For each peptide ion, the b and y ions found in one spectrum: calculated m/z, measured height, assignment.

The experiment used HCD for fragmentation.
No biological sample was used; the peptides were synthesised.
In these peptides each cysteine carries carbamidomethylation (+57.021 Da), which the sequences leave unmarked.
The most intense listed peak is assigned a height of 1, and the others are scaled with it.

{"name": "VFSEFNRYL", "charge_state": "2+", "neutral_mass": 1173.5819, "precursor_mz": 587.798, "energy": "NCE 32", "mz": [132.10, 247.14, 295.17, 334.18, 451.27, 538.26, 565.31, 712.38, 841.42, 880.43, 928.45, 1075.52], "RelativeIntensity": [0.010, 0.170, 0.010, 0.030, 0.020, 0.010, 0.100, 0.260, 0.150, 0.020, 1.000, 0.180], "ann": ["y1", "b2", "y2", "b3", "y3", "y8^2", "y4", "y5", "y6", "b7", "y7", "y8"]}

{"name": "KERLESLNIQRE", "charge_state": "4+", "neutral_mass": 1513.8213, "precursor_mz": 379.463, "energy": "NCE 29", "mz": [148.06, 248.47, 273.16, 304.16, 328.69, 372.21, 428.75, 432.22, 485.77, 542.31, 545.30, 656.37, 659.35, 743.40, 856.49, 970.53], "RelativeIntensity": [0.110, 0.020, 0.100, 0.370, 0.080, 0.510, 0.540, 1.000, 0.660, 0.100, 0.230, 0.070, 0.040, 0.060, 0.070, 0.030], "ann": ["y1", "b6^3", "y4^2", "y2", "b5^2", "b6^2", "b7^2", "y3", "b8^2", "b9^2", "y4", "b5", "y5", "b6", "b7", "b8"]}

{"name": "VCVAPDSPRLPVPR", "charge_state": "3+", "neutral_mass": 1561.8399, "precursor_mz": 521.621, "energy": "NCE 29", "mz": [175.12, 260.11, 359.17, 430.21, 461.29, 468.29, 518.80, 567.32, 602.84, 652.38, 732.39], "RelativeIntensity": [0.010, 0.240, 0.050, 0.010, 0.200, 0.010, 0.010, 0.330, 0.600, 1.000, 0.270], "ann": ["y1", "b2", "b3", "b4", "y8^2", "y4", "y9^2", "y10^2", "y11^2", "y12^2", "y13^2"]}

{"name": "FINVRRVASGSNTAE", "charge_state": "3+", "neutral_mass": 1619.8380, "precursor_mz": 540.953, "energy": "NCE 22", "mz": [148.06, 219.10, 594.34, 651.36, 680.85, 701.88, 737.40], "RelativeIntensity": [0.430, 0.130, 0.020, 0.190, 0.020, 0.720, 1.000], "ann": ["y1", "y2", "b11^2", "b12^2", "y13^2", "b13^2", "b14^2"]}

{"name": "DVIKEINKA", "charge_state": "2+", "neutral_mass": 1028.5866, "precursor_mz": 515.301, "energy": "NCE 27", "mz": [215.10, 218.15, 328.19, 332.19, 351.71, 408.25, 445.28, 457.79, 470.78, 574.32, 585.32, 698.41, 702.41, 812.45, 815.50], "RelativeIntensity": [1.000, 0.350, 0.200, 0.140, 0.160, 0.690, 0.150, 0.210, 0.100, 0.400, 0.270, 0.290, 0.800, 0.390, 0.650], "ann": ["b2", "y2", "b3", "y3", "y6^2", "y7^2", "y4", "y8^2", "b8^2", "y5", "b5", "b6", "y6", "b7", "y7"]}

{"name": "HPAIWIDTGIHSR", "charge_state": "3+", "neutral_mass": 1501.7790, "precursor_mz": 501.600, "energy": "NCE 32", "mz": [175.12, 200.11, 235.12, 256.65, 262.15, 285.16, 303.16, 306.16, 335.69, 393.20, 399.21, 419.24, 512.29, 542.78, 569.32, 599.32, 605.32, 670.36, 683.37, 718.40, 785.39, 833.43, 898.47, 991.50, 1084.55], "RelativeIntensity": [0.340, 0.340, 0.540, 0.110, 0.270, 0.170, 0.120, 0.070, 0.590, 0.110, 0.800, 0.410, 0.190, 0.050, 0.620, 0.070, 0.550, 0.640, 0.080, 0.090, 1.000, 0.140, 0.330, 0.100, 0.190], "ann": ["y1", "y3^2", "b2", "y4^2", "y2", "y5^2", "b5^2", "b3", "y6^2", "y7^2", "y3", "b4", "y4", "y9^2", "y5", "y10^2", "b5", "y6", "y12^2", "b6", "y7", "b7", "y8", "b9", "y9"]}

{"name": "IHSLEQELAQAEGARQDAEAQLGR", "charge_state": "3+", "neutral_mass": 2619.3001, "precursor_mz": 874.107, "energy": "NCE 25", "mz": [251.15, 835.91, 892.46, 956.98, 1021.01, 1085.53, 1142.07, 1185.59], "RelativeIntensity": [0.357, 0.071, 0.071, 0.071, 0.143, 0.143, 0.143, 1.000], "ann": ["b2", "y16^2", "y17^2", "y18^2", "y19^2", "y20^2", "y21^2", "y22^2"]}

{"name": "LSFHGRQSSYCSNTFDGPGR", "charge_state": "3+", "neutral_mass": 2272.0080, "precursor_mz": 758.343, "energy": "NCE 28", "mz": [175.12, 386.21, 485.25, 500.75, 501.24, 582.28, 637.27, 648.31, 662.30, 749.36, 762.84, 813.36, 863.40, 894.89, 944.41, 950.43, 963.42, 1036.95, 1110.46, 1163.56], "RelativeIntensity": [0.133, 1.000, 0.133, 0.133, 0.267, 0.133, 0.133, 0.467, 0.200, 0.467, 0.200, 0.200, 0.200, 0.600, 0.333, 0.400, 0.333, 0.133, 0.200, 0.133], "ann": ["y1", "y4", "b4", "b9^2", "y5", "b10^2", "y11^2", "y6", "b11^2", "y7", "b13^2", "b14^2", "y8", "y16^2", "b16^2", "y9", "y17^2", "y18^2", "y10", "b10"]}

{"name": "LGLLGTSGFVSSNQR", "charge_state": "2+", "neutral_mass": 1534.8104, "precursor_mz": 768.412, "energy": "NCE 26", "mz": [171.11, 175.12, 284.20, 303.18, 397.28, 417.22, 454.30, 504.25, 541.76, 555.35, 570.28, 591.28, 626.82, 642.38, 683.36, 690.35, 699.40, 711.87, 837.42, 846.47, 894.44, 945.54, 981.47, 1082.52, 1139.54, 1252.63], "RelativeIntensity": [0.060, 0.040, 0.870, 0.040, 0.140, 0.060, 0.070, 0.140, 0.020, 0.050, 0.030, 0.510, 0.300, 0.040, 0.090, 0.330, 0.020, 0.030, 0.170, 0.040, 0.500, 0.050, 0.560, 0.320, 1.000, 0.140], "ann": ["b2", "y1", "b3", "y2", "b4", "y3", "b5", "y4", "y10^2", "b6", "y11^2", "y5", "y12^2", "b7", "y13^2", "y6", "b8", "y14^2", "y7", "b9", "y8", "b10", "y9", "y10", "y11", "y12"]}

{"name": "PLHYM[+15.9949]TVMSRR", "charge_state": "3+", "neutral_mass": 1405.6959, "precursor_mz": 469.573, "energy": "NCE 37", "mz": [175.12, 209.63, 211.14, 275.15, 324.68, 331.22, 348.20, 375.21, 418.25, 448.73, 530.26, 549.29, 598.79, 648.36, 655.33, 749.41], "RelativeIntensity": [1.000, 0.031, 0.141, 0.047, 0.078, 0.047, 0.156, 0.109, 0.109, 0.047, 0.219, 0.141, 0.125, 0.031, 0.047, 0.109], "ann": ["y1", "y3^2", "b2", "y4^2", "y5^2", "y2", "b3", "y6^2", "y3", "y7^2", "y8^2", "y4", "y9^2", "y5", "y10^2", "y6"]}

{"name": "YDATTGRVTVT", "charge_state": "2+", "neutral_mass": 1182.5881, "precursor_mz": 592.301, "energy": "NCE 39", "mz": [120.07, 219.13, 279.10, 350.13, 451.18, 575.35, 632.37, 733.42, 765.35, 834.47, 864.42, 905.51, 965.47, 1020.53], "RelativeIntensity": [0.170, 0.070, 1.000, 0.130, 0.020, 0.020, 0.290, 0.460, 0.080, 0.350, 0.030, 0.530, 0.060, 0.270], "ann": ["y1", "y2", "b2", "b3", "b4", "y5", "y6", "y7", "b7", "y8", "b8", "y9", "b9", "y10"]}